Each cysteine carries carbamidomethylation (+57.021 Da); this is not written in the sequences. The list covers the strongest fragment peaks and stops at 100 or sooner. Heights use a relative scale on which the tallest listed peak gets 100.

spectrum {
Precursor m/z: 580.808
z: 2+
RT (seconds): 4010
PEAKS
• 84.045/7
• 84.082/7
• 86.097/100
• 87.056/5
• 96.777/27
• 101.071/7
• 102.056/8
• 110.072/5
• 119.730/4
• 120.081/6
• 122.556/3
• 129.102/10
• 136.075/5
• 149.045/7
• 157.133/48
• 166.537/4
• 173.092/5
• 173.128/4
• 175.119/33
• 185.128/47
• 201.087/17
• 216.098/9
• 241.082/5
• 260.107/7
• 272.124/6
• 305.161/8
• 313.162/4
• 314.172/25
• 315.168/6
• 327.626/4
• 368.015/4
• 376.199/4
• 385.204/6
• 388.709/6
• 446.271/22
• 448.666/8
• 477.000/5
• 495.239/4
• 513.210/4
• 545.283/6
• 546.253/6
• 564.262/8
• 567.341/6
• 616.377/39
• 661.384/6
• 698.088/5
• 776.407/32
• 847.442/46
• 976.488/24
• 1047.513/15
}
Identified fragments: 175.119 = y1+ +R, 446.271 = y4+ +TGI, 616.377 = y6+ +GI, 776.407 = y7+ +C, 388.709 = y7++, 847.442 = y8+ +A, 976.488 = y9+ +E, 185.128 = b2+ +IA, 314.172 = b3+ +E, 385.204 = b4+ +A, 157.133 = a2+, 173.092 = internal AE-CO, 201.087 = internal AE, 272.124 = internal AEA, 84.045 = immonium E-H2O, 86.097 = immonium L/I, 102.056 = immonium E
Best hit: IAEACGITGIR
Est. probability: 0.99
Monoisotopic mass: 1159.6019 Da; Bonds covered: 6 of 10; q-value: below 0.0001; Precursor neutral mass: 1159.601 Da

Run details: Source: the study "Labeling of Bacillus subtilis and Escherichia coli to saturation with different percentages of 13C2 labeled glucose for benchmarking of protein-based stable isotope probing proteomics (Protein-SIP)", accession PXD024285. Species in the dataset: Escherichia coli and Bacillus subtilis subsp. subtilis 6051-HGW. The sample: strain: K12; material: cells; medium: M9 minimal medium with glucose; treatment: glucose-2-13C labeling; dose: 0% 13C2 glucose (natural abundance). Enzyme: trypsin. Setup: Q Exactive Plus, HCD.